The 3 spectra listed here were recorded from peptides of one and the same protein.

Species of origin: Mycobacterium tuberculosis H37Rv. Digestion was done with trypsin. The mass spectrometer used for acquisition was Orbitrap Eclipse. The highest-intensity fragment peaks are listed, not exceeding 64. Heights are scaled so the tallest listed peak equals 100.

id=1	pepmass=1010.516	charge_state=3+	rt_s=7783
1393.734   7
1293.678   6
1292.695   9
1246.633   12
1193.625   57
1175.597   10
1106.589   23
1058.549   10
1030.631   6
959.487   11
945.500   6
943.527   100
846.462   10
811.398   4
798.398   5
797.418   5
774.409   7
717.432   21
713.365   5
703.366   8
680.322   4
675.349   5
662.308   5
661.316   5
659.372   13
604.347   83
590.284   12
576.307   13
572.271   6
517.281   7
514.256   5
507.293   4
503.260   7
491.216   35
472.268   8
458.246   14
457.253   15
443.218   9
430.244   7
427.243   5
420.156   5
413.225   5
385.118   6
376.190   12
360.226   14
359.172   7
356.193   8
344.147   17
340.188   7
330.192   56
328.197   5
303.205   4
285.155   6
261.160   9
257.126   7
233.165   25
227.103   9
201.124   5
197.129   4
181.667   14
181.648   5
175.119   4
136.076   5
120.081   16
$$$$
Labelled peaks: 303.205: y3 +GVK | 360.226: y4 +G | 507.293: y5 +F | 604.347: y6 +P | 717.432: y7 +L | 943.527: y9 +PE | 472.268: y9++ | 1106.589: y10 +Y | 1193.625: y11 +S | 1292.695: y12 +V | 1393.734: y13 +T | 261.160: b2 +FI | 376.190: b3 +D | 491.216: b4 +D | 703.366: b6 +IV | 774.409: b7 +A | 959.487: b9 +GQ | 1058.549: b10 +V | 1175.597: y11-H2O | 233.165: a2 | 201.124: internal TV | 227.103: internal PE | 257.126: internal AGQ | 285.155: internal GQV | 340.188: internal PEL | 344.147: internal IDD | 356.193: internal VAGQ | 359.172: internal PFGG | 420.156: internal NGM[Oxidation]T | 443.218: internal DDIV | 120.081: F immonium | 136.076: Y immonium
Shortlist:
- FIDDIVAGQVFINGM[Oxidation]TVSYPELPFGGVK (confidence 0.95)

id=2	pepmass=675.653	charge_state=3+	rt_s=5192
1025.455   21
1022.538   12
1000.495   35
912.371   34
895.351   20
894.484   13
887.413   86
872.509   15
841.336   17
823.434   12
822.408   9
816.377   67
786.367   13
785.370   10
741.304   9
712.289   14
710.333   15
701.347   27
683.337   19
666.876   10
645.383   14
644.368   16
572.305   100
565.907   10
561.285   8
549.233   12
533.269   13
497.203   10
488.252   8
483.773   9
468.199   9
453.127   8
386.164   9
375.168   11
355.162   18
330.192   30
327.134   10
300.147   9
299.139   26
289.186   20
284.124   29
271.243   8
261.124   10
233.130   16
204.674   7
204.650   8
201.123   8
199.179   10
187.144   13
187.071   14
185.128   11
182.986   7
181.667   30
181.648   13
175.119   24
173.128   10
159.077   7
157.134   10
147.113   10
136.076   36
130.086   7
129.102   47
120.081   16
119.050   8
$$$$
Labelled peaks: 147.113: y1 +K | 289.186: y3 +AA | 572.305: y6 +PAD | 701.347: y7 +E | 816.377: y8 +D | 887.413: y9 +A | 1000.495: y10 +L | 327.134: b2 +YY | 712.289: b6 | 841.336: b7 +E | 912.371: b8 +A | 1025.455: b9 +L | 129.102: y1-H2O | 130.086: y1-NH3 | 201.123: y2-NH3 | 683.337: y7-H2O | 895.351: b8-NH3 | 299.139: a2 | 157.134: internal AL-CO | 159.077: internal AD-CO | 185.128: internal AL | 187.071: internal AD | 284.124: internal PAD | 355.162: internal PADA | 386.164: internal AENA | 136.076: Y immonium
Shortlist:
- YYAENAEALLADEPADAAK (confidence 0.99)

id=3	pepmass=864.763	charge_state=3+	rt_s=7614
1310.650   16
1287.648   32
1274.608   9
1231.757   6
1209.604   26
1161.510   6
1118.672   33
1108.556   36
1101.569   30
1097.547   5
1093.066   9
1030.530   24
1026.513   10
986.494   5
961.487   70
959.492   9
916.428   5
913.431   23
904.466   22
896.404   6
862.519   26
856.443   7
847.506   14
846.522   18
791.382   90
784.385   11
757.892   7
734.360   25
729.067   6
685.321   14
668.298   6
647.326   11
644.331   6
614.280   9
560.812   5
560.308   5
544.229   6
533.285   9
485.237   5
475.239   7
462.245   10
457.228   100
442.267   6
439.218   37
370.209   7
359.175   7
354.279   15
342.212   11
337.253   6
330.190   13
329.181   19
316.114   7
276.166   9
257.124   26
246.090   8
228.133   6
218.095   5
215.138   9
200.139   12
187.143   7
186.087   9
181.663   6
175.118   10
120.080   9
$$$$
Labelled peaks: 175.118: y1 +R | 276.166: y2 +T | 462.245: y3 +W | 533.285: y4 +A | 647.326: y5 +N | 734.360: y6 +S | 791.382: y7 +G | 904.466: y8 +L | 961.487: y9 +G | 1108.556: y10 +F | 1209.604: y11 +T | 1310.650: y12 +T | 257.124: b3 +AAN | 370.209: b4 +I | 485.237: b5 +D | 614.280: b6 +E | 685.321: b7 +A | 784.385: b8 +V | 913.431: b9 +E | 1026.513: b10 +I | 1097.547: b11 +A | 359.175: y6-NH3++ | 896.404: b9-NH3 | 342.212: a4 | 186.087: internal AN | 200.139: internal NI-CO | 228.133: internal NI | 316.114: internal DEA | 120.080: F immonium
Shortlist:
- AANIDEAVEIANATTFGLGSNAWTR (confidence 0.99)

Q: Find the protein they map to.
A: Succinate-semialdehyde dehydrogenase [NADP(+)] 1 (gabD1, P9WNX9).

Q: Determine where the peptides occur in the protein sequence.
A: YYAENAEALLADEPADAAK (93-111), AANIDEAVEIANATTFGLGSNAWTR (373-397), FIDDIVAGQVFINGMTVSYPELPFGGVK (405-432).

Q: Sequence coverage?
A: Coverage: 72 of 457 residues, 16%.